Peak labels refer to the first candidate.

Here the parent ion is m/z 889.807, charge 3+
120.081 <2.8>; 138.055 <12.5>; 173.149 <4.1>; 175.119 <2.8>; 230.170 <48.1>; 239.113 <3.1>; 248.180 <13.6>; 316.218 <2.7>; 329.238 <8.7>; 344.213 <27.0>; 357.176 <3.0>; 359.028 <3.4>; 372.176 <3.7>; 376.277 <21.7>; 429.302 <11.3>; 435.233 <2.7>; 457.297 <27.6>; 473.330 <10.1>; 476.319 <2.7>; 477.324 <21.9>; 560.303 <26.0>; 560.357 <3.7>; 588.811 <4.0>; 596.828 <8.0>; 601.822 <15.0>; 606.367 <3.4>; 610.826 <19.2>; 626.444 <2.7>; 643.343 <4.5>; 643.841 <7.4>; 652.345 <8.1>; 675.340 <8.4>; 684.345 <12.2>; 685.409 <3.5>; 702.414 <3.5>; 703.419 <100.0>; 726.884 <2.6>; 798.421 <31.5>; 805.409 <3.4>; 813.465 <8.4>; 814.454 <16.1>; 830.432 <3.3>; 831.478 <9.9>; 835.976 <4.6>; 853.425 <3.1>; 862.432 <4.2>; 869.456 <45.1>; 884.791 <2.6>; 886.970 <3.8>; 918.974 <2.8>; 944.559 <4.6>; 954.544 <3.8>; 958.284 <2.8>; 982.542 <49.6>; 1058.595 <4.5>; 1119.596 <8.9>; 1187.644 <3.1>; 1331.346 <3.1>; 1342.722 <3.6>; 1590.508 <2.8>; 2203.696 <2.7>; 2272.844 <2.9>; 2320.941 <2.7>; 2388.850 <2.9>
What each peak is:
376.277 y1 +K(tmt)
477.324 y2 +T
606.367 y3 +E
703.419 y4 +P
831.478 y5 +Q
944.559 y6 +L
1058.595 y7 +N
1187.644 y8 +E
344.213 b1 +(tmt)-N
457.297 b2 +L
798.421 b5 +PED
869.456 b6 +A
982.542 b7 +I
1119.596 b8 +H
560.303 b8++
610.826 b9++ +T
684.345 b10++ +M(ox)
805.409 b12++ +IE
862.432 b13++ +N
918.974 b14++ +L
685.409 y4-H2O
813.465 y5-H2O
814.454 y5-NH3
601.822 b9-H2O++
675.340 b10-H2O++
853.425 b13-H2O++
316.218 a1
429.302 a2
954.544 a7
239.113 int(HT)
357.176 int(IEN)
230.170 whole tag
Call: (tmt)-NLPEDAIHTM(ox)IENLQPETK(tmt) 0.99
Mods: a TMT 6/10/11-plex tag on the N-terminus, oxidation on M10 and a TMT 6/10/11-plex tag on K19
Share of listed intensity explained: 79%
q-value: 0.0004
Taxon: Homo sapiens
Residues whose order the peaks leave open: P3-D5

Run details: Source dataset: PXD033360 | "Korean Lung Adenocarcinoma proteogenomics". The material is from Homo sapiens. Sample details: material: lung tissue; clinical group: never-smoker lung adenocarcinoma without EGFR or ALK alteration; extract: tryptic peptides, high-pH reversed-phase fraction, global proteome; fraction: 2. Protease: trypsin. Instrument and fragmentation method: Q Exactive, HCD.